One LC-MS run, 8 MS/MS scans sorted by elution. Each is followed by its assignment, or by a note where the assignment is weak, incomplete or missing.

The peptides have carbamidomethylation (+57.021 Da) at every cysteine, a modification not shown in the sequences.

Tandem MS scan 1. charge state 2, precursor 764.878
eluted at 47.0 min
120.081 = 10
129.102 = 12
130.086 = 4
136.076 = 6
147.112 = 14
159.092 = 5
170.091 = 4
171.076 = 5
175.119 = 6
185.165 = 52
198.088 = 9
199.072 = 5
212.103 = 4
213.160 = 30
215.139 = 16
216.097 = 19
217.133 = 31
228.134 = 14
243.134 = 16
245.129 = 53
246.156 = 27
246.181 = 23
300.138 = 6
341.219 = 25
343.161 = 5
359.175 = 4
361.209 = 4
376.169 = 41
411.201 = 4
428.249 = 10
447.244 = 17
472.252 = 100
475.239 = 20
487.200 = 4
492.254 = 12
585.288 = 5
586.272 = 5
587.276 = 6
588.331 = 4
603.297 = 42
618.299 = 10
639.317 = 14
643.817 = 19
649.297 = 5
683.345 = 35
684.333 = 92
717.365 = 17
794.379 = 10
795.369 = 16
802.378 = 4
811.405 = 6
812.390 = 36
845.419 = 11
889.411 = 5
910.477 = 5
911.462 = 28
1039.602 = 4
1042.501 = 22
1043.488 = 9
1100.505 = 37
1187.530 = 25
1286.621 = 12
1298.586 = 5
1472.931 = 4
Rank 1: LEPFMVQPN(+0.98)PEAR
Est. probability: 99%
Residues the ladder does not order: L1-E2, P3-F4, P10-E11
Fragment assignments: y1 at 175.119 | y2 at 246.156 | y4 at 472.252 | y5 at 587.276 | y6 at 684.333 | y7 at 812.390 | y8 at 911.462 | y9 at 1042.501 | y11 at 1286.621 | y11^2+ at 643.817 | b2 at 243.134 | b5 at 618.299 | b6 at 717.365 | b7 at 845.419 | y7-H2O at 794.379 | y7-NH3 at 795.369 | a2 at 215.139 | internal PF-CO at 217.133 | internal VQ at 228.134 | internal PF at 245.129 | internal MVQ at 359.175 | internal PFM at 376.169 | internal PFMV at 475.239 | internal PFMVQ at 603.297 | Imm-F at 120.081

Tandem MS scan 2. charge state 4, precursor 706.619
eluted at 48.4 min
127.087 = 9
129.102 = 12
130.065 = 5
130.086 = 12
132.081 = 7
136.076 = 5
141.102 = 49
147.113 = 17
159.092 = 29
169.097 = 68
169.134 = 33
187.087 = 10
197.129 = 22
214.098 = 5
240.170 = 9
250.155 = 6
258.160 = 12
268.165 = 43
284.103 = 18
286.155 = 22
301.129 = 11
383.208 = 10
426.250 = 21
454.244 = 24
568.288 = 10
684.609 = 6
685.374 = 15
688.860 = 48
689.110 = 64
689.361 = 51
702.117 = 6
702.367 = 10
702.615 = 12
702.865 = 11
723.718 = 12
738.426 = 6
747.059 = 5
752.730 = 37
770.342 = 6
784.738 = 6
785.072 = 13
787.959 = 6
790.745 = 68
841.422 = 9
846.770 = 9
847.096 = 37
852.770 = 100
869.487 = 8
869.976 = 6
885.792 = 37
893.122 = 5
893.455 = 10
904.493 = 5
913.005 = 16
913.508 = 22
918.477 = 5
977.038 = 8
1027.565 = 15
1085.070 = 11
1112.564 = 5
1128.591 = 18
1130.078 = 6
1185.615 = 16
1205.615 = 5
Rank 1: APVWNSDTQSYVLNFRGRVTQASVK
Est. probability: 99%
Residues the ladder does not order: L13-V24
Fragment assignments: y1 at 147.113 | y13^2+ at 738.426 | y14^2+ at 787.959 | y15^2+ at 869.487 | y16^2+ at 913.005 | y17^2+ at 977.038 | y18^2+ at 1027.565 | y18^3+ at 685.374 | y19^2+ at 1085.070 | y19^3+ at 723.718 | y20^2+ at 1128.591 | y20^3+ at 752.730 | y21^2+ at 1185.615 | y21^3+ at 790.745 | y22^3+ at 852.770 | y23^3+ at 885.792 | y24^4+ at 688.860 | b2 at 169.097 | b3 at 268.165 | b4 at 454.244 | b5 at 568.288 | b7 at 770.342 | b24^3+ at 893.122 | y1-H2O at 129.102 | y1-NH3 at 130.086 | y16-NH3^2+ at 904.493 | b3-H2O at 250.155 | a2 at 141.102 | a3 at 240.170 | a4 at 426.250 | parent-H2O^4+ at 702.117 | parent-NH3^4+ at 702.367 | internal PV-CO at 169.134 | internal PV at 197.129 | internal VW-CO at 258.160 | internal VW at 286.155 | internal WN at 301.129 | internal PVW at 383.208 | Imm-Y at 136.076 | Imm-W at 159.092 | y24^4+ isotope at 689.110 | y24^4+ 2nd isotope at 689.361 | parent-NH3^4+ isotope at 702.615 | parent-NH3^4+ 2nd isotope at 702.865 | b24^3+ isotope at 893.455 | y16^2+ isotope at 913.508

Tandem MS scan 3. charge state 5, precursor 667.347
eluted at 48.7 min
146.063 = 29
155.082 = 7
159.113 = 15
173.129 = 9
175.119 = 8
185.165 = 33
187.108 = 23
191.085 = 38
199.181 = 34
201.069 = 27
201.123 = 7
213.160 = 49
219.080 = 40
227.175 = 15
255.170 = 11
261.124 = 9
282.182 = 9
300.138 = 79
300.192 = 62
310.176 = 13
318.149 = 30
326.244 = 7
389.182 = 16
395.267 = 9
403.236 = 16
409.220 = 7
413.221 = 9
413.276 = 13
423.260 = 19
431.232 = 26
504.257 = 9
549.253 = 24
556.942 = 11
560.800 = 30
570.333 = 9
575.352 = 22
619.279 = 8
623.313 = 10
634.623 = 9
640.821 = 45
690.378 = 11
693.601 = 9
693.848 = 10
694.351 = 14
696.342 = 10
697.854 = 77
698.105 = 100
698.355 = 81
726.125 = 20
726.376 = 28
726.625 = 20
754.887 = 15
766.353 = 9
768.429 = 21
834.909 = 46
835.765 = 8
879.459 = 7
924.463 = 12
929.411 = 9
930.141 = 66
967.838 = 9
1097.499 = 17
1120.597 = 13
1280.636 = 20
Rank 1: MSVIIPGMTLNHKQIPYQPQNNHDSLLSR via the M+1 peak
Est. probability: 85%
Residues the ladder does not order: M1-S2, P6-I15, P16-Q18, P19-N22, S25-S28
Fragment assignments: y1 at 175.119 | y5 at 575.352 | y6 at 690.378 | y11 at 1280.636 | y11^2+ at 640.821 | y14^2+ at 834.909 | y14^3+ at 556.942 | y24^3+ at 930.141 | y25^3+ at 967.838 | b2 at 219.080 | b3 at 318.149 | b4 at 431.232 | b22^3+ at 835.765 | y12-NH3^2+ at 696.342 | b2-H2O at 201.069 | b3-H2O at 300.138 | b4-H2O at 413.221 | a2 at 191.085 | a4 at 403.236 | internal SVI-H2O at 282.182 | internal SVI at 300.192 | internal VII at 326.244 | internal PYQ at 389.182 | internal SVII at 413.276

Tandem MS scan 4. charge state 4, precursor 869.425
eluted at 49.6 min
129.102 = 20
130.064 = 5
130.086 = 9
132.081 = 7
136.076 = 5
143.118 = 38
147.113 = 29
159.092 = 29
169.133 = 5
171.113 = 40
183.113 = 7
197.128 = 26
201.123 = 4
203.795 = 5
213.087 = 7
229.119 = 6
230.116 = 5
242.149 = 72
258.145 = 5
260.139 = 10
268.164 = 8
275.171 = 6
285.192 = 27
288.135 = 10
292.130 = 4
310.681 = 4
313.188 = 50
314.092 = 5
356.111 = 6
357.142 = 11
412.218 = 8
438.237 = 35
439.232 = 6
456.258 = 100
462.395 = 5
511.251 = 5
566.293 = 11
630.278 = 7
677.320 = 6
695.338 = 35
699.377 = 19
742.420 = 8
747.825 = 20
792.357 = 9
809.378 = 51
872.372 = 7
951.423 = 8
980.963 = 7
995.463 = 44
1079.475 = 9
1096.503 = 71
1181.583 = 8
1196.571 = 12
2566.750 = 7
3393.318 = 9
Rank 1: GLAAPSNLSMNQTLEGHSGSVQVVTWNEQYQK via the M+1 peak
Est. probability: 85%
Residues the ladder does not order: G1-L2, P5-V24
Fragment assignments: y1 at 147.113 | y2 at 275.171 | y3 at 438.237 | y4 at 566.293 | y5 at 695.338 | y6 at 809.378 | y7 at 995.463 | y8 at 1096.503 | b2 at 171.113 | b3 at 242.149 | b4 at 313.188 | y1-H2O at 129.102 | y1-NH3 at 130.086 | y2-NH3 at 258.145 | y5-H2O at 677.320 | y6-NH3 at 792.357 | y8-NH3 at 1079.475 | a2 at 143.118 | a4 at 285.192 | internal LS-H2O at 183.113 | internal LS at 201.123 | internal QT at 230.116 | internal TW-CO at 260.139 | internal TW at 288.135 | internal QY at 292.130 | internal PSNL at 412.218 | Imm-Y at 136.076 | Imm-W at 159.092

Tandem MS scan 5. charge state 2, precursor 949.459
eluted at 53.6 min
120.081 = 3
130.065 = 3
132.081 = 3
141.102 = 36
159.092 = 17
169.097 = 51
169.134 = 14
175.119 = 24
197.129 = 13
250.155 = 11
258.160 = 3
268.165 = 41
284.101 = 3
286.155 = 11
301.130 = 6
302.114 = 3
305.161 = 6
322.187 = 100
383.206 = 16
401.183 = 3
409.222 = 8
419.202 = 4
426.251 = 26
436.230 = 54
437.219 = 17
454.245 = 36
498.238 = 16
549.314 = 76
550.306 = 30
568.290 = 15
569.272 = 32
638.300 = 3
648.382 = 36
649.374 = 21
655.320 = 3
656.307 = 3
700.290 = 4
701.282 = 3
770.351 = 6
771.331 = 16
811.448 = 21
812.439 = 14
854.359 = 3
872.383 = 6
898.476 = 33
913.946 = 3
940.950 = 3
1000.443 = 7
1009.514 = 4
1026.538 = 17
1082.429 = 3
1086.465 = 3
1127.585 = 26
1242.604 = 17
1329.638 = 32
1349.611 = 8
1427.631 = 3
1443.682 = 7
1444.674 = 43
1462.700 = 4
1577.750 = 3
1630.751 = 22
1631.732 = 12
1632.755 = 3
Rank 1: APVWN(+0.98)SDTQSYVLNFR
Est. probability: 99%
Residues the ladder does not order: none
Fragment assignments: y1 at 175.119 | y2 at 322.187 | y3 at 436.230 | y4 at 549.314 | y5 at 648.382 | y6 at 811.448 | y7 at 898.476 | y8 at 1026.538 | y9 at 1127.585 | y10 at 1242.604 | y11 at 1329.638 | y12 at 1444.674 | y13 at 1630.751 | y15^2+ at 913.946 | b2 at 169.097 | b3 at 268.165 | b4 at 454.245 | b5 at 569.272 | b6 at 656.307 | b7 at 771.331 | b8 at 872.383 | b9 at 1000.443 | b12 at 1349.611 | b13 at 1462.700 | y2-NH3 at 305.161 | y3-NH3 at 419.202 | y8-NH3 at 1009.514 | y12-NH3 at 1427.631 | b3-H2O at 250.155 | b6-H2O at 638.300 | b8-H2O at 854.359 | a2 at 141.102 | a4 at 426.251 | parent-NH3^2+ at 940.950 | internal PV-CO at 169.134 | internal PV at 197.129 | internal VW-CO at 258.160 | internal VW at 286.155 | internal WN(+0.98) at 302.114 | internal PVW at 383.206 | internal VWN(+0.98) at 401.183 | internal PVWN(+0.98) at 498.238 | internal PVWN(+0.98)SD at 700.290 | Imm-F at 120.081 | Imm-W at 159.092

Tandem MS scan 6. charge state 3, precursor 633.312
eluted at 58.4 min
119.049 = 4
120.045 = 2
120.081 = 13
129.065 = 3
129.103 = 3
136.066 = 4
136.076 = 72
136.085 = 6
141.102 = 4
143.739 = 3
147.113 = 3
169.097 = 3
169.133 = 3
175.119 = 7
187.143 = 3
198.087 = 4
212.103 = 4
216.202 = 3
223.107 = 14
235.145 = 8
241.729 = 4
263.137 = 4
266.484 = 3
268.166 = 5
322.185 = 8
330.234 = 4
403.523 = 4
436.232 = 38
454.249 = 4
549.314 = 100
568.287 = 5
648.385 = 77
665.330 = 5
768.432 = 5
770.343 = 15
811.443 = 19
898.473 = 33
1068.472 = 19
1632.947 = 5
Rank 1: APVWNSDTQSYVLNFR via the M+1 peak
Est. probability: 90%
Residues the ladder does not order: A1-P2, S6-D7, T8-Q9
Fragment assignments: y1 at 175.119 | y2 at 322.185 | y3 at 436.232 | y4 at 549.314 | y5 at 648.385 | y6 at 811.443 | y7 at 898.473 | y11^2+ at 665.330 | b2 at 169.097 | b3 at 268.166 | b4 at 454.249 | b5 at 568.287 | b7 at 770.343 | b10-H2O at 1068.472 | a2 at 141.102 | internal YV-CO at 235.145 | internal YV at 263.137 | Imm-F at 120.081 | Imm-Y at 136.076

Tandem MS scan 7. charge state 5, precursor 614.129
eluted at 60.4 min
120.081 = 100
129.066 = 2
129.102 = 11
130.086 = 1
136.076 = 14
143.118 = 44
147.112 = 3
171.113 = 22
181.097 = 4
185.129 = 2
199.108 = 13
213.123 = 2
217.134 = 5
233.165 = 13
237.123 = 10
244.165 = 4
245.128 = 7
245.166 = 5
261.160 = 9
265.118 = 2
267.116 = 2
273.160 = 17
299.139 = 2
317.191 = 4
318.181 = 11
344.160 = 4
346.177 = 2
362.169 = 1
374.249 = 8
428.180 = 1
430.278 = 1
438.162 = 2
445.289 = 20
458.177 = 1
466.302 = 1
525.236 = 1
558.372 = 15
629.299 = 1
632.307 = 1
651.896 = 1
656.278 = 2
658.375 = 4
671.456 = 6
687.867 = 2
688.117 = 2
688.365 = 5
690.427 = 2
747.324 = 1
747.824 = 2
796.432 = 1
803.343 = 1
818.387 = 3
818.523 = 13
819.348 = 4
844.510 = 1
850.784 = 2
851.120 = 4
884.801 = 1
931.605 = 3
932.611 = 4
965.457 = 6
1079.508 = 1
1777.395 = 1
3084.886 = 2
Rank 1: GLFPTYYMYLEKEENQKIFLLAARK via the M+1 peak
Est. probability: 35%
Other candidates: GLFPTYYMYLEKEEN(+0.98)QKIFLLAARK (35%); GLFPTYYMYLEKEENQ(+0.98)KIFLLAARK (20%)
Fragment assignments (first sequence): y1 at 147.112 | y3 at 374.249 | y4 at 445.289 | y5 at 558.372 | y6 at 671.456 | y7 at 818.523 | y8 at 931.605 | y8^2+ at 466.302 | y19^3+ at 796.432 | y20^3+ at 850.784 | b2 at 171.113 | b3 at 318.181 | b13^2+ at 818.387 | y1-H2O at 129.102 | y1-NH3 at 130.086 | a2 at 143.118 | internal PT-H2O at 181.097 | internal LA at 185.129 | internal PT at 199.108 | internal FP-CO at 217.134 | internal LF-CO at 233.165 | internal TY-CO at 237.123 | internal FP at 245.128 | internal LF at 261.160 | internal TY at 265.118 | internal PTY-H2O at 344.160 | internal FPT at 346.177 | internal PTY at 362.169 | internal TYY at 428.180 | internal YYM at 458.177 | internal PTYY at 525.236 | internal PTYYM at 656.278 | Imm-F at 120.081 | Imm-Y at 136.076 | y20^3+ isotope at 851.120 | y8 isotope at 932.611

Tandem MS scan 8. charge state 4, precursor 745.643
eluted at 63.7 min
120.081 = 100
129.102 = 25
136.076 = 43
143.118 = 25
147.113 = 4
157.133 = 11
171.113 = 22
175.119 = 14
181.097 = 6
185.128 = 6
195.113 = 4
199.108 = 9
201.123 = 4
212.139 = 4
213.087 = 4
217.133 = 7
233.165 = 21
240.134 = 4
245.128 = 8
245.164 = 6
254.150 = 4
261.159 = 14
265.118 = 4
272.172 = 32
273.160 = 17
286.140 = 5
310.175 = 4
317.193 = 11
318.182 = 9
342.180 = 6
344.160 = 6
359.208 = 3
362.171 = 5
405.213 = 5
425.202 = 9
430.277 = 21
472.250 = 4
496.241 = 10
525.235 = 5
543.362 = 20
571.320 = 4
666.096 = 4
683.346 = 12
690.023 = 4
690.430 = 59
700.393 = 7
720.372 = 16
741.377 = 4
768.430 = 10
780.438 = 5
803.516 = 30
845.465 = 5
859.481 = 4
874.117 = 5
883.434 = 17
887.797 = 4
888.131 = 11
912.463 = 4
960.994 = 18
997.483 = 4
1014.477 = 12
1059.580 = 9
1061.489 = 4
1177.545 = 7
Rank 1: (+42.01)-GLFPTYYMYLEKEENQKIFLLAAR
Est. probability: 80%
Other candidates: GLFPTYYMYLEKEENQK(+42.01)IFLLAAR (5%)
Fragment assignments (first sequence): y1 at 175.119 | y3 at 317.193 | y4 at 430.277 | y5 at 543.362 | y6 at 690.430 | y7 at 803.516 | y21^3+ at 874.117 | b2-H2O at 195.113 | b3-H2O at 342.180 | a2 at 185.128 | parent-NH3^4+ at 741.377 | internal PT-CO at 171.113 | internal PT-H2O at 181.097 | internal PT at 199.108 | internal FP-CO at 217.133 | internal LF-CO at 233.165 | internal FP at 245.128 | internal LF at 261.159 | internal TY at 265.118 | internal PTY-H2O at 344.160 | internal PTY at 362.171 | internal PTYY at 525.235 | Imm-F at 120.081 | Imm-Y at 136.076

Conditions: The sample originates from Homo sapiens. Digested with trypsin. The fragments were produced by HCD.